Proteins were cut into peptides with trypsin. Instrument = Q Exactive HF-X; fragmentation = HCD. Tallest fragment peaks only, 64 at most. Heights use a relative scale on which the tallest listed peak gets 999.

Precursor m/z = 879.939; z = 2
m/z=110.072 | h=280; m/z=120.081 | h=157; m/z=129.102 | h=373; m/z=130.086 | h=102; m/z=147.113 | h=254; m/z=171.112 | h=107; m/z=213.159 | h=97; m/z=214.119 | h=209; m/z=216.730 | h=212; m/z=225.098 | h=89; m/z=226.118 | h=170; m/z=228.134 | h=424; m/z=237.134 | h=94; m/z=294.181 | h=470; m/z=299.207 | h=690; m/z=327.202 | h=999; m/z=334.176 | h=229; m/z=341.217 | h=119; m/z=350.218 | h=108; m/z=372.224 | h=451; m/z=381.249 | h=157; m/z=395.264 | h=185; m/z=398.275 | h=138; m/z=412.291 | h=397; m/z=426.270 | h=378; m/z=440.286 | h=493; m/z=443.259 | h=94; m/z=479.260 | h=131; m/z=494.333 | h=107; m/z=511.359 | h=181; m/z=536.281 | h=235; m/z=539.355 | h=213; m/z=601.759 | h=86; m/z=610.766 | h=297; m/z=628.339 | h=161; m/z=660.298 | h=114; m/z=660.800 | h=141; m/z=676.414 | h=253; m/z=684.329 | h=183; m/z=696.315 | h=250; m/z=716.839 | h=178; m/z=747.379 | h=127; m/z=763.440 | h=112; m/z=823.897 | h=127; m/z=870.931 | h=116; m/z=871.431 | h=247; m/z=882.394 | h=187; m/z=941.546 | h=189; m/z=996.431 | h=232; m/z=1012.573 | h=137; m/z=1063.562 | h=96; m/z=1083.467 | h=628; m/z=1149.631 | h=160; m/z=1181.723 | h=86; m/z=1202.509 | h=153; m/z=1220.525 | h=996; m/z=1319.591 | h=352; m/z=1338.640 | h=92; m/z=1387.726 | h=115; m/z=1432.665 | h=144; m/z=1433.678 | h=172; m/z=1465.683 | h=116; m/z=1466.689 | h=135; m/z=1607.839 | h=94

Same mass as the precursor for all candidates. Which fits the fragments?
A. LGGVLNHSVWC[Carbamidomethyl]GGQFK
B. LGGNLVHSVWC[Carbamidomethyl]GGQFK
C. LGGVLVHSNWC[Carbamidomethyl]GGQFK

(C)

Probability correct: 99%
What each peak is:
mz,ion
110.072,imm. H
120.081,imm. F
129.102,y(1)-H2O
130.086,y(1)-NH3
147.113,y(1)
171.112,b(2)
213.159,VL internal
214.119,GGV internal
225.098,HS internal
228.134,b(3)
237.134,VH internal
294.181,y(2)
299.207,a(4)
327.202,b(4)
350.218,LVH internal
412.291,a(5)
440.286,b(5)
479.260,y(4)
511.359,a(6)
536.281,y(5)
539.355,b(6)
601.759,y(10)-H2O++
610.766,y(10)++
660.298,y(11)++
660.800,y(11)++ M+1
676.414,b(7)
696.315,y(6)
716.839,y(12)++
763.440,b(8)
870.931,parent-H2O++
871.431,parent-NH3++
882.394,y(7)
996.431,y(8)
1063.562,b(10)
1083.467,y(9)
1202.509,y(10)-H2O
1220.525,y(10)
1319.591,y(11)
1432.665,y(12)
1433.678,y(12) M+1
1465.683,b(14)
1466.689,b(14) M+1